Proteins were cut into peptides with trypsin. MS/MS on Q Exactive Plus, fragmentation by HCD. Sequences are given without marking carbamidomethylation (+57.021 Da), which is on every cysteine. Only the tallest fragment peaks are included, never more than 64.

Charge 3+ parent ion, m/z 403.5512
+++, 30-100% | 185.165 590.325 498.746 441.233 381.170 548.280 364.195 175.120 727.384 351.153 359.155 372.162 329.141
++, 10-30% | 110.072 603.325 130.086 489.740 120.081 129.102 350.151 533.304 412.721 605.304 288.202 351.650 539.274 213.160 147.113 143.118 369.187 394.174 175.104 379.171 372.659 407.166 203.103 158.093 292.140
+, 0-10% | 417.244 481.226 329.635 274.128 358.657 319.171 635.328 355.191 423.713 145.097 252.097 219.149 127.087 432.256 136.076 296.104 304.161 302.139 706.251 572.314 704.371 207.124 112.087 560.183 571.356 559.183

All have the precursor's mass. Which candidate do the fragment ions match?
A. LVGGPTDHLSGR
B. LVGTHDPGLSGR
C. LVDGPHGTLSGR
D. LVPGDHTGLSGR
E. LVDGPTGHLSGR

C
Match counts for b and y ions: 6 for A, 6 for B, 12 for C, 9 for D and 10 for E.

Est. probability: 99%
Peak annotations:
H immonium	110.07
R-NH3 immonium	112.09
y1-NH3	158.09
y1	175.12
a2	185.17
b2	213.16
int. GPH	292.14
y3	319.17
y7-H2O++	355.19
y7++	364.20
int. DGPH	407.17
y8++	412.72
y4	432.26
y9++	441.23
y10-H2O++	489.74
y10++	498.75
y5	533.30
y11-H2O++	539.27
y11++	548.28
y6-H2O	572.31
y6	590.33
y7	727.38